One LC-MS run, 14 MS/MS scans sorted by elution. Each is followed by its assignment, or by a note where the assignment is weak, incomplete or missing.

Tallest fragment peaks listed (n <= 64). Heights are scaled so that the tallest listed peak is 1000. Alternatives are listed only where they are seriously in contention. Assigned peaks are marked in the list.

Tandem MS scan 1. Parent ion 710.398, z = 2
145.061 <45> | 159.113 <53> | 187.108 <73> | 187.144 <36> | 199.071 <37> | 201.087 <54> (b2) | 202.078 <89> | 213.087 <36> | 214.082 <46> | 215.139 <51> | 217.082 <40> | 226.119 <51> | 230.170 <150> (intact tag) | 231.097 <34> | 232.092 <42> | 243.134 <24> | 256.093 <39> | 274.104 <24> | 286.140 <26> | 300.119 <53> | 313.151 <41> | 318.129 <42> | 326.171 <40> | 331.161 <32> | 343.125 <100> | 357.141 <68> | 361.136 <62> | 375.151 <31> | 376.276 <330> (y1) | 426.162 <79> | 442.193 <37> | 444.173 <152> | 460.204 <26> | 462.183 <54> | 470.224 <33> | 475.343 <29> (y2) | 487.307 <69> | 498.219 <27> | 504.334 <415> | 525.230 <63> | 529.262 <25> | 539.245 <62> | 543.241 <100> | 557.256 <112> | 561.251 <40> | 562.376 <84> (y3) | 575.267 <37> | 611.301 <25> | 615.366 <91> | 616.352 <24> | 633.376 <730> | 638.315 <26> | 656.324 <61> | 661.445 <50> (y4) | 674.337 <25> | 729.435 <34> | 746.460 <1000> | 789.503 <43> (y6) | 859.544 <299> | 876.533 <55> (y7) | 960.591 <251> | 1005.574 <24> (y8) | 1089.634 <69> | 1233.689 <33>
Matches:
1) AELTESGAVSVK[TMT6plex] 0.90
Mods: a TMT 6/10/11-plex tag on K12
Molecular formula: C58[13C]4H107N14[15N]O22
Monoisotopic mass: 1418.7820 Da
Backbone bonds with an ion: 8 of 11
Residues the ladder does not order: A1-E2, L3-T4, G7-A8

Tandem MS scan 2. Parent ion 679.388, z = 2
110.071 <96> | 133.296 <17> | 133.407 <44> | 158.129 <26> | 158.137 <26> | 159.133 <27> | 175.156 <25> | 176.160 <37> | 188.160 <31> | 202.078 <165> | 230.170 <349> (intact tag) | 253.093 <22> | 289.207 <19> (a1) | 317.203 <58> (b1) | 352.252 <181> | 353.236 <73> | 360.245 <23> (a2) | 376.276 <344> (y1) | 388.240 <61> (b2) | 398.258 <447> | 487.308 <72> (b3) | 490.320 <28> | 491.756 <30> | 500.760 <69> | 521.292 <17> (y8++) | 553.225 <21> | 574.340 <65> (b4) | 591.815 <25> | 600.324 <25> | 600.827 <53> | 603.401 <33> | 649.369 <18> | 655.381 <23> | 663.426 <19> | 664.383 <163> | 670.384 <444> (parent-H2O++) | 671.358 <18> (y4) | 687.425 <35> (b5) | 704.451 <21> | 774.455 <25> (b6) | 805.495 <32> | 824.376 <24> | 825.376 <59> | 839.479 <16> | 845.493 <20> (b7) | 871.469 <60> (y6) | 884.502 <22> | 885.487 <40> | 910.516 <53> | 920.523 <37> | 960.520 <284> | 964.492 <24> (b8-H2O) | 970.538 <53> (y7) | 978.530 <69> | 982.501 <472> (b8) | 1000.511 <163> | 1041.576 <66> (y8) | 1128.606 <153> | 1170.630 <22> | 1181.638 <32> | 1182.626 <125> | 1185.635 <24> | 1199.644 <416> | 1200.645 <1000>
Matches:
1) [TMT6plex]-SAVSISADK[TMT6plex] with a sodium ion in place of a proton (+21.982 Da); the site is not settled 0.90

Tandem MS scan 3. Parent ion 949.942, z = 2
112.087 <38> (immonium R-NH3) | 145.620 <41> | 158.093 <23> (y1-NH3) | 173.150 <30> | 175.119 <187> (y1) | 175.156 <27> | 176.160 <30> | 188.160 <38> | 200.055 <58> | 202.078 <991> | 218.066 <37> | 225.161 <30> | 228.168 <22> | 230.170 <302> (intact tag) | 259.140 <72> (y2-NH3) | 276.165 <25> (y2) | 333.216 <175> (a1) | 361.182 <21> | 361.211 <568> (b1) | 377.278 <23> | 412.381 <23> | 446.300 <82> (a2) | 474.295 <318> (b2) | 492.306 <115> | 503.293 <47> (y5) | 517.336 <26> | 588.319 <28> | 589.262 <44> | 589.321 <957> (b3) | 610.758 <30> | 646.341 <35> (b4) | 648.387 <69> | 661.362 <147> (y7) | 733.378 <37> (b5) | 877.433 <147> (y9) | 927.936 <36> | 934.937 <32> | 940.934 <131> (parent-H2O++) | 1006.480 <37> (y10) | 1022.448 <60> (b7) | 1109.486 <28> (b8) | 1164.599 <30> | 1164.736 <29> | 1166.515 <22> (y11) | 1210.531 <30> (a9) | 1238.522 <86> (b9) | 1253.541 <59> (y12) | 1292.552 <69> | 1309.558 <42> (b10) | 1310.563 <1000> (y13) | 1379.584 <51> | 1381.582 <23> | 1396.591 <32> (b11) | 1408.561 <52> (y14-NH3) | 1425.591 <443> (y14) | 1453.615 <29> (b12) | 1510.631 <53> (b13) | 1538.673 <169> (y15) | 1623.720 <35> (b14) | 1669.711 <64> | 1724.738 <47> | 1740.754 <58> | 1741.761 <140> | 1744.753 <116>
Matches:
1) [TMT6plex]-MIN[Deamidated]GSC[Carbamidomethyl]ESEASGGITR 0.99
Mods: a TMT 6/10/11-plex tag on the N-terminus, deamidation on N3 and carbamidomethylation on C6
Molecular formula: C72[13C]4H128N21[15N]O30S2
Monoisotopic mass: 1897.8713 Da
Backbone bonds with an ion: 15 of 15
Residues the ladder does not order: none

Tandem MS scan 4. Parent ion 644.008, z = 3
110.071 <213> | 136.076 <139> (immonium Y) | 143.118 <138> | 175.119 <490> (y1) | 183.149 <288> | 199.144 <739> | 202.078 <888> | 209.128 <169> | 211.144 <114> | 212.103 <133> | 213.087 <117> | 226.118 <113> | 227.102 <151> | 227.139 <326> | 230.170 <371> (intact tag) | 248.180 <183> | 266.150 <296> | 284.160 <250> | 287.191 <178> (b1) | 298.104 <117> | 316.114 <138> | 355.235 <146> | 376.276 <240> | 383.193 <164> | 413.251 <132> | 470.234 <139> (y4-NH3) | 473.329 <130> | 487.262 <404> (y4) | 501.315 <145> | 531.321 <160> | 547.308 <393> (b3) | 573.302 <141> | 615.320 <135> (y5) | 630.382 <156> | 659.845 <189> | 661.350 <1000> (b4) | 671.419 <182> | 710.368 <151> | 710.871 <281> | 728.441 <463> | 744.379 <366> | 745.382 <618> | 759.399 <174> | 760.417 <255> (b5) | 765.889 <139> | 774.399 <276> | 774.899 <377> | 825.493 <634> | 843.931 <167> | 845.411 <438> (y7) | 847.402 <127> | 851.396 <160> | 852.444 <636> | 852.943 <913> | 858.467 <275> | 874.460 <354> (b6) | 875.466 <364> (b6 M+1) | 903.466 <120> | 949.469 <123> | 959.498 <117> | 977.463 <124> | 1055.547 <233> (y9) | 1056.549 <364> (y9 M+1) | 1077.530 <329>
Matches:
1) [TMT6plex]-GPYNVNPLTEQPQSR selected as M+1 0.99
Mods: a TMT 6/10/11-plex tag on the N-terminus
Molecular formula: C81[13C]4H134N23[15N]O27
Monoisotopic mass: 1927.9955 Da
Backbone bonds with an ion: 9 of 14
Residues the ladder does not order: P2-Y3, P7-L8, T9-E10, P12-S14

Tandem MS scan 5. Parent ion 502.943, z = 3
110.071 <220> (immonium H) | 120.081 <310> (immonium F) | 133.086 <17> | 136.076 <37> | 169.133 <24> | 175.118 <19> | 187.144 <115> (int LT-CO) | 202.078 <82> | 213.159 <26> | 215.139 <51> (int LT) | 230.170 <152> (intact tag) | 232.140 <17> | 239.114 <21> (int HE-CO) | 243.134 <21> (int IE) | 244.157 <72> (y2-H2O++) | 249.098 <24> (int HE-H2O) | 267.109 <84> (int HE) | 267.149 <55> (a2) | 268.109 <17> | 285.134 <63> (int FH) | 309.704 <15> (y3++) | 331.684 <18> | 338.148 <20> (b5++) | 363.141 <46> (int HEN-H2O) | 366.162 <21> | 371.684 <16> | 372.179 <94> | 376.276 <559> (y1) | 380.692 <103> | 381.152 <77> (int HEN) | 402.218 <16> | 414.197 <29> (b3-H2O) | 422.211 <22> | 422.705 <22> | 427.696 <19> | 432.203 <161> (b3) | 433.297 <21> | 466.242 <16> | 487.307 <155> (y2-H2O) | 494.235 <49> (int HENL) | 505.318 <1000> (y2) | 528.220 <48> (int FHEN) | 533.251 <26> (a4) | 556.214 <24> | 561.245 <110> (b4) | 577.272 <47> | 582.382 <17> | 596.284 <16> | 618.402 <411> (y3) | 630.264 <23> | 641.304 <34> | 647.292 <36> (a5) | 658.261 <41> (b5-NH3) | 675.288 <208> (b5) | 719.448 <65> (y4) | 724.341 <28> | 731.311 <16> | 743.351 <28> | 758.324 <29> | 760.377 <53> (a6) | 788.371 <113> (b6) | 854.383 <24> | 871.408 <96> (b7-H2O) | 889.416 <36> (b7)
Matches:
1) FFHENLTIEK[TMT6plex] 0.98
Mods: a TMT 6/10/11-plex tag on K10
Molecular formula: C68[13C]4H108N15[15N]O19
Monoisotopic mass: 1505.8081 Da
Backbone bonds with an ion: 7 of 9
Residues the ladder does not order: F1-H3

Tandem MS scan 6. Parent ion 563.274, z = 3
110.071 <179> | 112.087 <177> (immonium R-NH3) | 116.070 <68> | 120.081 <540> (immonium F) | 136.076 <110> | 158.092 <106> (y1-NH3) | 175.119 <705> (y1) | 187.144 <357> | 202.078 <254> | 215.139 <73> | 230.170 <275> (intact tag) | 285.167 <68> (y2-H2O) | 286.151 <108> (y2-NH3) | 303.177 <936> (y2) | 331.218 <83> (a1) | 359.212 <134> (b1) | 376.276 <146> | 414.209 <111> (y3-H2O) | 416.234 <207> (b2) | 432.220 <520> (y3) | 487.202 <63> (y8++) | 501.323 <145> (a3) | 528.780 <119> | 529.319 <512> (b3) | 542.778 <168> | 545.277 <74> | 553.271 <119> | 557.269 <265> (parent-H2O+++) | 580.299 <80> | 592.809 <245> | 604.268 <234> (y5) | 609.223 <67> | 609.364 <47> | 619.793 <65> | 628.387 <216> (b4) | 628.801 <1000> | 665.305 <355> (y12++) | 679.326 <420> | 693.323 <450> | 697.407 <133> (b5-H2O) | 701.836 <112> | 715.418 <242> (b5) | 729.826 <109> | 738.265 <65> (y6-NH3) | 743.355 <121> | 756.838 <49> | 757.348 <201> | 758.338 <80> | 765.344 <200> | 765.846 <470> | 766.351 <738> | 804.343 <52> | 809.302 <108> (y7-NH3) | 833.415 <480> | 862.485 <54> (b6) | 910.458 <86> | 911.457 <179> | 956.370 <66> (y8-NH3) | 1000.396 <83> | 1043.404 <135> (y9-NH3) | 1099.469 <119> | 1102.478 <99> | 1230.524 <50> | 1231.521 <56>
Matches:
1) [TMT6plex]-EGIVSFAEGDEQR with a sodium ion in place of a proton (+21.982 Da) (unlocalised) 0.90

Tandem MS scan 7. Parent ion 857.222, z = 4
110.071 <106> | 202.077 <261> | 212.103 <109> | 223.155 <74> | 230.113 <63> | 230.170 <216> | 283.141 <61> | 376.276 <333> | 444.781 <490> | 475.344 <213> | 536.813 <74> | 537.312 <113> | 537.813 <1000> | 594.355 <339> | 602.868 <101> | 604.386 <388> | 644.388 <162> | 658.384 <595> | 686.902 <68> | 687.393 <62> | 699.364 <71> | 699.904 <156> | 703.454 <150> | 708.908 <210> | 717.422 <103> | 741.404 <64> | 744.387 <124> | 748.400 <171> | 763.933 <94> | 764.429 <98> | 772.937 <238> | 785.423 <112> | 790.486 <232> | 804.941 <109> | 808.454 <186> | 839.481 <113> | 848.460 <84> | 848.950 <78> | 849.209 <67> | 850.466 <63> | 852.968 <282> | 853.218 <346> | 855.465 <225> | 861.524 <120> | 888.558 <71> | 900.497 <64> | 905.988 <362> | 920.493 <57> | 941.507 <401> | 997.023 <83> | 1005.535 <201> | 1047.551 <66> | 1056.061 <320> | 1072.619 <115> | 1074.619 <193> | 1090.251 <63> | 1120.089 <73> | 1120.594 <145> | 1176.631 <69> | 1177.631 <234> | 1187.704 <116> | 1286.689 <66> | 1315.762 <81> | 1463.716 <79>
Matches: no reliable match

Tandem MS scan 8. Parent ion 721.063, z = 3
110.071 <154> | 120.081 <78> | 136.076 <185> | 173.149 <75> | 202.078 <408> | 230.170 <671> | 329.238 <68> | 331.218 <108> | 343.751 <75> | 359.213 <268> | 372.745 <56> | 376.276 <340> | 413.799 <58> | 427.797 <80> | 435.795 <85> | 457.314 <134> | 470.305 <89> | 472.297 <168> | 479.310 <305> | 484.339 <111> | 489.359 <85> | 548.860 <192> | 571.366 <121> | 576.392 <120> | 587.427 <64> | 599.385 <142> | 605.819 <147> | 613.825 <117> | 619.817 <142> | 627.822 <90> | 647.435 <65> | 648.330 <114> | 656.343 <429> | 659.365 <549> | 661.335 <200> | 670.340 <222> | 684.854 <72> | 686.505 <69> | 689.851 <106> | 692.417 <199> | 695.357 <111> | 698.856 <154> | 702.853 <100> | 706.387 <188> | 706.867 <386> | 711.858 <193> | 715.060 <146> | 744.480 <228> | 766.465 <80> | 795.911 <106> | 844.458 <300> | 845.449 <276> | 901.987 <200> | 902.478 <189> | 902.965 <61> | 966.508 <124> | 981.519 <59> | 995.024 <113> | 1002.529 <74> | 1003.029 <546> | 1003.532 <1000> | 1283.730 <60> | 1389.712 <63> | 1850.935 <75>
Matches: unknown

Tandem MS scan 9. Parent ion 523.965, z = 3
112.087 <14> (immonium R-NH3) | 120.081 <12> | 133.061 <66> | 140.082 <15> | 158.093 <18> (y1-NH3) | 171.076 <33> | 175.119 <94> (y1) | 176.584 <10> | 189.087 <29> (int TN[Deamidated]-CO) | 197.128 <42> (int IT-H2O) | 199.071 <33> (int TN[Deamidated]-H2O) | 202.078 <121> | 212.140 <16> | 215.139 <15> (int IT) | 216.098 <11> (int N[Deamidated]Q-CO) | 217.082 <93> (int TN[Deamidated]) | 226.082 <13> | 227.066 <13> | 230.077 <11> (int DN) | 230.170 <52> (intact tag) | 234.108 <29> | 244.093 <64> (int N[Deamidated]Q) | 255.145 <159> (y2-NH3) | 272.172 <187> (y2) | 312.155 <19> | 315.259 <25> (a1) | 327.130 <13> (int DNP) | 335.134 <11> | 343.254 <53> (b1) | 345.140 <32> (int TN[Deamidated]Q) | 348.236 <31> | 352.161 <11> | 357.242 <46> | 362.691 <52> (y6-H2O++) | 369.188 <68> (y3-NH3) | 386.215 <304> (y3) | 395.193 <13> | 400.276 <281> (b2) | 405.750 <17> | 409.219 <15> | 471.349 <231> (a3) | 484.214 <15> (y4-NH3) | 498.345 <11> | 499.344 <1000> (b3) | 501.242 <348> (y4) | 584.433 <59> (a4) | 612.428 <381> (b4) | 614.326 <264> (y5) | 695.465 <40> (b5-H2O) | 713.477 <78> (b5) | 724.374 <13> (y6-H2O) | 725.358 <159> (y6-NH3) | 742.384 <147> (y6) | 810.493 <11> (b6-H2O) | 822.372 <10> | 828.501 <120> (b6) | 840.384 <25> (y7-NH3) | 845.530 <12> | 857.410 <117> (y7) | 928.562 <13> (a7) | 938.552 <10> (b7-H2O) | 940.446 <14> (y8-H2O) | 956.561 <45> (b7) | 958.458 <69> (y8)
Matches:
1) [TMT6plex]-LGVITN[Deamidated]QIDNPR 0.99
Mods: a TMT 6/10/11-plex tag on the N-terminus and deamidation on N6
Molecular formula: C65[13C]4H117N18[15N]O22
Monoisotopic mass: 1568.8725 Da
Backbone bonds with an ion: 11 of 11
Residues the ladder does not order: none

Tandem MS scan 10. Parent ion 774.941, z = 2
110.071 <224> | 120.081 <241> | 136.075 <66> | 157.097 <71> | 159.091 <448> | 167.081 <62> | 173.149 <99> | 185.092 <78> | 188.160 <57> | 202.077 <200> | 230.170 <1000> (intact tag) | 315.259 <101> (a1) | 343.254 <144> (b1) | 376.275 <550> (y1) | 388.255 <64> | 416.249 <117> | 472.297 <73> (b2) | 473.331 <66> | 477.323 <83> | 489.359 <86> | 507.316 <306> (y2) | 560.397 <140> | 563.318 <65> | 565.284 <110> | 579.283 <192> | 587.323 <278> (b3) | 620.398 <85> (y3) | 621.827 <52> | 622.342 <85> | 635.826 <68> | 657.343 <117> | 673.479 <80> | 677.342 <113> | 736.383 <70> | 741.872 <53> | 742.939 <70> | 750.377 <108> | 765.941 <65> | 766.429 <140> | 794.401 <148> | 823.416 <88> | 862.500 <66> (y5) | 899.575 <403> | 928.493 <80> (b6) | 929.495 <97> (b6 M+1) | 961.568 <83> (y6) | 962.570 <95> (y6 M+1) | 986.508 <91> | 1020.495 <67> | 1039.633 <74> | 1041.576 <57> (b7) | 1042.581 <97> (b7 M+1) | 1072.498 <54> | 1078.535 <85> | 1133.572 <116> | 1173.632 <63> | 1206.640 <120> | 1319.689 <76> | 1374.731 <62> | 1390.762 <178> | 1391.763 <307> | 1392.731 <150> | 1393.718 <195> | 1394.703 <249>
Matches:
1) [TMT6plex]-IEDVNQLMK[TMT6plex] selected as M+1 0.90
Mods: a TMT 6/10/11-plex tag on the N-terminus and a TMT 6/10/11-plex tag on K9
Molecular formula: C62[13C]8H120N14[15N]2O20S
Monoisotopic mass: 1546.8795 Da
Backbone bonds with an ion: 7 of 8
Residues the ladder does not order: N5-Q6

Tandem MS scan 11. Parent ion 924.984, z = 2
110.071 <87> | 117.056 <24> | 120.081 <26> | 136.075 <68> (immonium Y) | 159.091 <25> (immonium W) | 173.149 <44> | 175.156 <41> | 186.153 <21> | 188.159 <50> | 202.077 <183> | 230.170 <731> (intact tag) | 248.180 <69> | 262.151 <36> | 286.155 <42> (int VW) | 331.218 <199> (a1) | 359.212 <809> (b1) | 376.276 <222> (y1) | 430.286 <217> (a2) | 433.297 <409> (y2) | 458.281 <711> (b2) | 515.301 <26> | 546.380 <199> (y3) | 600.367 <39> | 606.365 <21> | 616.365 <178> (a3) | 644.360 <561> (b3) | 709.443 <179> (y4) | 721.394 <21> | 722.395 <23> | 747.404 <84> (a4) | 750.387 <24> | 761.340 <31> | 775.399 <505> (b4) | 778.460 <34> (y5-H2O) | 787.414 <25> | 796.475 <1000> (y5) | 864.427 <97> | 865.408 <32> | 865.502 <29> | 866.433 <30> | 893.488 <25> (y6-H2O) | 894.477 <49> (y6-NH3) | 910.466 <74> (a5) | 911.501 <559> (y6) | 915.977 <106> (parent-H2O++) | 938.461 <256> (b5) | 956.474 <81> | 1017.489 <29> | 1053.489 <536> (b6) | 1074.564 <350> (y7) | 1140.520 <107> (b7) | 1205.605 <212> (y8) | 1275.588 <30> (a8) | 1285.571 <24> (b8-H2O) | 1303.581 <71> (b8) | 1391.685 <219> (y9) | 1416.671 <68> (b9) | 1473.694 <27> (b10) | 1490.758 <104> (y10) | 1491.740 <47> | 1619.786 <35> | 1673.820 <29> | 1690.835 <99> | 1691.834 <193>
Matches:
1) [TMT6plex]-EVWMYN[Deamidated]SYLGK[TMT6plex] 0.99
Mods: a TMT 6/10/11-plex tag on the N-terminus, deamidation on N6 and a TMT 6/10/11-plex tag on K11
Molecular formula: C81[13C]8H131N15[15N]2O23S
Monoisotopic mass: 1847.9534 Da
Backbone bonds with an ion: 10 of 10
Residues the ladder does not order: none

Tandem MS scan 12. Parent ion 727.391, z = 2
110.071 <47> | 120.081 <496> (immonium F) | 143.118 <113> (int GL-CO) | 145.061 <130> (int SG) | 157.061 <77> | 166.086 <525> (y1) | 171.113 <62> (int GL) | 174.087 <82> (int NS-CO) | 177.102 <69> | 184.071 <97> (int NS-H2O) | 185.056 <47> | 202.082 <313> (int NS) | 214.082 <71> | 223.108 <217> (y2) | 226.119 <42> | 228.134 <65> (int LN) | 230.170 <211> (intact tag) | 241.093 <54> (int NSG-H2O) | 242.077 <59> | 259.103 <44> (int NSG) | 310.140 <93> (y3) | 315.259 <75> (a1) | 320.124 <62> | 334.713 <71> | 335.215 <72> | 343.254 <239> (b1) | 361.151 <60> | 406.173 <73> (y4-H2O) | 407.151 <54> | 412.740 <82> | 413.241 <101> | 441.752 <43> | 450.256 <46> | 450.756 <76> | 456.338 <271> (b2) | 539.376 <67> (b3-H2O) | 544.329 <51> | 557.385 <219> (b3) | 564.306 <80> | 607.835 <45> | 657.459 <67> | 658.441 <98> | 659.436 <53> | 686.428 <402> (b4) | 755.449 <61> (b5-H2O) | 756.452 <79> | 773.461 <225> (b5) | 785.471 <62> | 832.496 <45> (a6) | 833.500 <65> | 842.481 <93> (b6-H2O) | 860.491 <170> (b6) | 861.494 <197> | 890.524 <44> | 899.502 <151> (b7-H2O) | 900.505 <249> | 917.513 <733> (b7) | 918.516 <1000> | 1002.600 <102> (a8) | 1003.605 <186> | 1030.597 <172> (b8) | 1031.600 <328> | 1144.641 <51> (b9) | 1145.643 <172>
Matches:
1) [TMT6plex]-LLTESSGLNSGF 0.99
Mods: a TMT 6/10/11-plex tag on the N-terminus
Molecular formula: C61[13C]4H105N14[15N]O22
Monoisotopic mass: 1452.7663 Da
Backbone bonds with an ion: 11 of 11
Specificity: one end was not made by the enzyme
Residues the ladder does not order: none

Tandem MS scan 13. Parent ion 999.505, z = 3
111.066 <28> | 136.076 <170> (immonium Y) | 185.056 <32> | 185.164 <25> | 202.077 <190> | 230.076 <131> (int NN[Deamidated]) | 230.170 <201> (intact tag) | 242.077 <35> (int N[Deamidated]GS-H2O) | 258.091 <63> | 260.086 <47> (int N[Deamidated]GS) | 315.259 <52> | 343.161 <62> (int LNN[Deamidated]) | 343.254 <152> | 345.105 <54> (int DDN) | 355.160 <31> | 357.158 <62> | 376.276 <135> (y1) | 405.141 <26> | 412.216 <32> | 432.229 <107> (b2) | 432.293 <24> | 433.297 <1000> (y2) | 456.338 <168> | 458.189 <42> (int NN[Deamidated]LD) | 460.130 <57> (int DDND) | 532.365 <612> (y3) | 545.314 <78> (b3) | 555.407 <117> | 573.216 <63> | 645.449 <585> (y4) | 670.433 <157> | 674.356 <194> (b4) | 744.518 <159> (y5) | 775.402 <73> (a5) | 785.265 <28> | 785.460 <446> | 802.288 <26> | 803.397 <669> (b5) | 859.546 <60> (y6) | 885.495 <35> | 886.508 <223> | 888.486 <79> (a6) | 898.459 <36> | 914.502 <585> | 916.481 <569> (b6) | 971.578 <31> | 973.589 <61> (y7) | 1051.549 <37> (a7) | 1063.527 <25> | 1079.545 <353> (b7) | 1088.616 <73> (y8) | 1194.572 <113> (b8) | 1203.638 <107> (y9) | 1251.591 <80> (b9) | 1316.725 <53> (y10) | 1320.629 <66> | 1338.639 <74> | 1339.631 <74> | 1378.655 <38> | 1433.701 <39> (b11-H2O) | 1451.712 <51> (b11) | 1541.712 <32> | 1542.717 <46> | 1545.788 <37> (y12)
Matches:
1) [TMT6plex]-SDLEEIYN[Deamidated]GSLNN[Deamidated]LDDNDVLVGK[TMT6plex] 0.65
2) [TMT6plex]-SDLEEIYN[Deamidated]GSLN[Deamidated]NLDDNDVLVGK[TMT6plex] 0.35
Positional isomers that this scan does not fully resolve.

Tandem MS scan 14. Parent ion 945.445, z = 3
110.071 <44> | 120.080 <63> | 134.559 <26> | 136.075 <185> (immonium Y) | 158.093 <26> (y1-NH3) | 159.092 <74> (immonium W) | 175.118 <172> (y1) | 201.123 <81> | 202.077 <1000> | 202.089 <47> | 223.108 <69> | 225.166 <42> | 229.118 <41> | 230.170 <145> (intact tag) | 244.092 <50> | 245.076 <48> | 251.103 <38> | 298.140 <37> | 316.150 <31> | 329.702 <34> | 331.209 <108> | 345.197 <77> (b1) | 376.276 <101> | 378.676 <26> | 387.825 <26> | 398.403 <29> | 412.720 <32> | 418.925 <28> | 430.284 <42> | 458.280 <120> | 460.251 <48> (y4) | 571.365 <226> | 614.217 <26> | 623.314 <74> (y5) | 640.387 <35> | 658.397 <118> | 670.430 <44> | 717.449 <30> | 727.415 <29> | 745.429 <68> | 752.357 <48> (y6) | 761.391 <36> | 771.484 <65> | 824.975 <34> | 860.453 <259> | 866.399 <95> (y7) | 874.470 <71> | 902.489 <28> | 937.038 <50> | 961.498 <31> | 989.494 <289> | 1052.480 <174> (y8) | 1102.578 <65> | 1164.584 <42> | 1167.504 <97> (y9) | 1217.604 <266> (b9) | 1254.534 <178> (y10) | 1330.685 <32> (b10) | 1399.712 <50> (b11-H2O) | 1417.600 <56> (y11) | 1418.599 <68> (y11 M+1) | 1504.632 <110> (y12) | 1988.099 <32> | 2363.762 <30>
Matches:
1) [TMT6plex]-DVLSSDELEISYSN[Deamidated]WNEYN[Deamidated]GIR 0.95
Mods: a TMT 6/10/11-plex tag on the N-terminus, deamidation on N14 and deamidation on N19
Molecular formula: C121[13C]4H185N28[15N]O46
Monoisotopic mass: 2833.3133 Da
Backbone bonds with an ion: 12 of 21
Residues the ladder does not order: V2-E9, N19-I21

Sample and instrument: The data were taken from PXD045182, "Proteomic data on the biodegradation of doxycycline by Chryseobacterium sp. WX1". The sample under study is from Chryseobacterium sp. P567. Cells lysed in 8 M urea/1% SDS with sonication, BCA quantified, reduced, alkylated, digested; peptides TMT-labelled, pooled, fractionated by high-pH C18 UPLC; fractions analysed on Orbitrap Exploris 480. Proteins were cut into peptides with trypsin. Tandem mass spectra were obtained on Orbitrap Exploris 480 by means of HCD fragmentation.